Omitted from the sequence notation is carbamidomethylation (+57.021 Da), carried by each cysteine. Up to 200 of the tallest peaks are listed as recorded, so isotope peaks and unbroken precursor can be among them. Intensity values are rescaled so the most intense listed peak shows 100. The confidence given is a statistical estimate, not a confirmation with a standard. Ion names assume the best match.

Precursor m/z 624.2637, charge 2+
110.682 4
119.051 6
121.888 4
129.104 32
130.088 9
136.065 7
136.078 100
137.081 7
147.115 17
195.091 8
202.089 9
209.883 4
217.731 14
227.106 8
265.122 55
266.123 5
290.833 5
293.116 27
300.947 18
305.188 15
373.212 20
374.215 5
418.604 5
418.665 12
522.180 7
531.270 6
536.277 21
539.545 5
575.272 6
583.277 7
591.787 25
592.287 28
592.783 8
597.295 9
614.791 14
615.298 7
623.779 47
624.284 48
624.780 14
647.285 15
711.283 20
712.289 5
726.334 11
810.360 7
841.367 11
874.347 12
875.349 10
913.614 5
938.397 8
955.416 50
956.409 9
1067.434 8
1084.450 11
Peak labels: y1-H2O at 129.104; y1-NH3 at 130.088; imm. Y at 136.078; imm. Y isotope at 137.081; y1 at 147.115; a2 at 265.122; a2 isotope at 266.123; b2 at 293.116; y3 at 305.188; b4 at 522.180; y5 at 597.295; y6 at 726.334; y7 at 841.367; y8-NH3 at 938.397; y8 at 955.416; y9-NH3 at 1067.434; y9 at 1084.450
Putative IDs:
1. YENDEYESAK	high, 99%
Share of listed intensity explained: 46% | Bonds covered: 7 of 9 | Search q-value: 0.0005 | Neutral mass: 1246.513 Da

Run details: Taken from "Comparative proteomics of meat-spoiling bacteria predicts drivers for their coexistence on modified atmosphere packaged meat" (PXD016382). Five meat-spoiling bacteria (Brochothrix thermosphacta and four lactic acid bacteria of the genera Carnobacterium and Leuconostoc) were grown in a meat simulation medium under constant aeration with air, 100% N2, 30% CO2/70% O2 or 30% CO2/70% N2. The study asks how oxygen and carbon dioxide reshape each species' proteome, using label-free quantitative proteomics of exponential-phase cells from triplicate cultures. Proteins were proteolysed with trypsin. Fragmentation was carried out by HCD, with Q Exactive HF-X as the instrument.